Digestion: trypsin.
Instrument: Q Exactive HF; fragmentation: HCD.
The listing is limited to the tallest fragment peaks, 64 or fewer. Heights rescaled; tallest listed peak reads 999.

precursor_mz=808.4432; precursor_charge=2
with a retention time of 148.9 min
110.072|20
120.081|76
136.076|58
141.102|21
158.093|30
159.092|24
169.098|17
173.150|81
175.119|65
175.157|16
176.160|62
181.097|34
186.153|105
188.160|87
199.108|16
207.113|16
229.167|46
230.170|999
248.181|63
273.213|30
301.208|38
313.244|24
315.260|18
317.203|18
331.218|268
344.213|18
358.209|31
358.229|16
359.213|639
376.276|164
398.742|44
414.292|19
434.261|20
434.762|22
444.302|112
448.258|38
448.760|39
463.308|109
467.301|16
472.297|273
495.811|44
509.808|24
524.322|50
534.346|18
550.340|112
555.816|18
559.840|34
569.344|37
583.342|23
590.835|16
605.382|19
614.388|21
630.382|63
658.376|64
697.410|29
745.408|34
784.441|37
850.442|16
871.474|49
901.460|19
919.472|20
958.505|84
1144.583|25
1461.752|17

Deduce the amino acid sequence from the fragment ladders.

Precursor record: m/z 808.4432 | charge 2+ | neutral mass 1614.872 Da.

From the C-terminus, the y series, with water plus one proton (19.018) as its origin:
y1 376.276: +357.258 = K(+229.16)
y2 463.308: +87.032 = S
y3 550.340: +87.032 = S
y4 697.410: +147.070 = F
y5 784.441: +87.031 = S
y6 871.474: +87.033 = S
y7 958.505: +87.031 = S
y8 1144.583: +186.078 = W
Final y -> MH+: 471.30 = possibly E + L/I, after taking off the terminal +229.16 (order not shown)

b series, read from the N-terminus, starting from a proton (1.007):
b1 359.213: +358.206 = E with the terminal +229.16
b2 472.297: +113.084 = L/I
b3 658.376: +186.079 = W
b4 745.408: +87.032 = S
b6 919.472: +174.064 = maybe S + S

Peptide: (tmt)-ELWSSSFSSK(tmt) | calculated mass: 1614.866 Da. Note that the steps do not separate L from I.

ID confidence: very strong
Matched peaks: 120.081 Imm-F | 159.092 Imm-W | 230.170 cleaved tag | 331.218 a1 | 359.213 b1 | 376.276 y1 | 444.302 a2 | 463.308 y2 | 472.297 b2 | 550.340 y3 | 630.382 a3 | 658.376 b3 | 697.410 y4 | 745.408 b4 | 784.441 y5 | 871.474 y6 | 901.460 b6-H2O | 919.472 b6 | 958.505 y7 | 1144.583 y8